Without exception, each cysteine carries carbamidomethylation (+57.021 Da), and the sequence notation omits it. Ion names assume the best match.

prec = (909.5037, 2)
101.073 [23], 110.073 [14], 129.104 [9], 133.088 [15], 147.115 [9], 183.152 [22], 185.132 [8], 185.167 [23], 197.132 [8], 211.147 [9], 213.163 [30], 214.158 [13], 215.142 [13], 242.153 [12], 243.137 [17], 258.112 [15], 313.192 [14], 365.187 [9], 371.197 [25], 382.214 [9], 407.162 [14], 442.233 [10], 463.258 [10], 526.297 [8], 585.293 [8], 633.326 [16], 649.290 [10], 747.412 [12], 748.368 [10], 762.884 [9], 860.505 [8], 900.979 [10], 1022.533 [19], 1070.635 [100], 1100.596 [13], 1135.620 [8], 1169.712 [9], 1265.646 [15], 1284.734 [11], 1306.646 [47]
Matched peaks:
  147.115 y(1)
  463.258 y(5)
  747.412 y(8)
  1070.635 y(11)
  1169.712 y(12)
  1284.734 y(13)
  243.137 b(2)
  371.197 b(3)
  649.290 b(5)
  748.368 b(6)
  129.104 y(1)-H2O
  215.142 a(2)
  900.979 precursor-NH3^2
  407.162 int. QYD
  101.073 Q immonium
Putative peptide: LEQYDVPIIANVAGSTK (very likely)
Modified residues: none | Monoisotopic mass: 1816.9571 Da | Mass error: +19.7 ppm | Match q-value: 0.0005 | Organism: Carnobacterium divergens | Precursor neutral mass: 1816.993 Da | Order not fixed by the main ion series: L1-E2, P7-I9, A10-V12, A13-T16

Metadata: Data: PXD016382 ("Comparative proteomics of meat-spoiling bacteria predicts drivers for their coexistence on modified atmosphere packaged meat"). Experimental condition: material: bacterial cells; medium: meat simulation medium; time: exponential growth phase. Proteins were proteolysed with trypsin. Spectra were acquired by HCD fragmentation; the instrument was Q Exactive HF-X.